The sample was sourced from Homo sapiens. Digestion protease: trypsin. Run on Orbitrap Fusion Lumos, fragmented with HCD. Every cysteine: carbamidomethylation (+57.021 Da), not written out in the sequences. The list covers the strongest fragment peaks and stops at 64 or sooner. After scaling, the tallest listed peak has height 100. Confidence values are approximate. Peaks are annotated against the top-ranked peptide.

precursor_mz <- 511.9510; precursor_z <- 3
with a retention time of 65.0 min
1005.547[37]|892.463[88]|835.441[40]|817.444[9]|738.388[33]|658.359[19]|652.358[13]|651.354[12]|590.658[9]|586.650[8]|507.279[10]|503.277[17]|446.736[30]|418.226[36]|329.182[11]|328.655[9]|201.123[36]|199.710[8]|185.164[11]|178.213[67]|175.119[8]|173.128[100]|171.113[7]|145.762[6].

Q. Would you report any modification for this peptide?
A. Yes. To be listed: a diglycine remnant of ubiquitin on K11.

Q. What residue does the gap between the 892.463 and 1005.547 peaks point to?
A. Subtraction gives 113.084, which matches the residue mass of leucine or isoleucine (L/I) (113.084).

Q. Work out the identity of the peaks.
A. 175.119 y1 +R, 651.354 y4 +SK[+114.0429]F, 738.388 y5 +S, 835.441 y6 +P, 418.226 y6++, 892.463 y7 +G, 446.736 y7++, 1005.547 y8 +L, 503.277 y8++, 201.123 b2 +SL, 329.182 b3 +Q, 658.359 y11-H2O++, 173.128 a2, 171.113 int(LG)

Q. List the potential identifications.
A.
* SLQSLLGPSSK[+114.0429]FR (very high, 99%)

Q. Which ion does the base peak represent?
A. That's a2 at m/z 173.128, in other words the first 2 residues (SL), charge 1+, minus CO.